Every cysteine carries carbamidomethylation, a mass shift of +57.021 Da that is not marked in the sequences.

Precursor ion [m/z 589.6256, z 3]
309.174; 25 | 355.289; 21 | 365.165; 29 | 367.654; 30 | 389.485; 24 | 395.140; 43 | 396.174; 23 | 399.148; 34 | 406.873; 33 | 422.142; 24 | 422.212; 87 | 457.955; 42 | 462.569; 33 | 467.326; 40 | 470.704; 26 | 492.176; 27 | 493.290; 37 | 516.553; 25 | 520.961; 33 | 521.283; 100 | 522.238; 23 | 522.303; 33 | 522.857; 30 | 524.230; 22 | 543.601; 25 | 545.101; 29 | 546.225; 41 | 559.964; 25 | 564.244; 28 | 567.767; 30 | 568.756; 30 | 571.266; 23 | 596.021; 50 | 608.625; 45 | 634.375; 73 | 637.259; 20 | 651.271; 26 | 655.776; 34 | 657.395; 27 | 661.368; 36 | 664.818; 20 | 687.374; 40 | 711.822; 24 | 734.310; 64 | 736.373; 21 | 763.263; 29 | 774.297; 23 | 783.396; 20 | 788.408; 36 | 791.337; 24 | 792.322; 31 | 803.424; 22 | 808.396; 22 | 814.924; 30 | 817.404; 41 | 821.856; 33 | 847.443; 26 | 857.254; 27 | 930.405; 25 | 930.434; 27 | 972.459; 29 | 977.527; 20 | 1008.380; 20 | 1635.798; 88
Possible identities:
#1 NHGIVLPDADM[Oxidation]DQVVK: 85%
Formula: C75H123N21O26S
Mass error: -6.7 ppm
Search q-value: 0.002
Precursor neutral mass: 1765.855 Da
Labelled peaks: 521.283 (b(5)) | 1635.798 (y(15)-NH3) | 422.212 (b(4)) | 634.375 (b(6)) | 493.290 (a(5)) | 972.459 (y(9)-CH4SO) | 309.174 (b(6)-NH3++) | 711.822 (b(13)++) | 664.818 (y(12)-NH3++)
Looks chimeric with: MGAQKPLTFGPDEMSR, charge 3, m/z 588.95; its peaks: 522.238 (y(4)) | 637.259 (y(5)) | 734.310 (y(6)) | 791.337 (y(7))

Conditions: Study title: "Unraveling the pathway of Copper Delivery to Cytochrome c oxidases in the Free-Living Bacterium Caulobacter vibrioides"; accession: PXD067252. Material from Caulobacter vibrioides NA1000 was analysed. The proteins underwent trypsin digestion. Analysis was carried out on timsTOF Pro.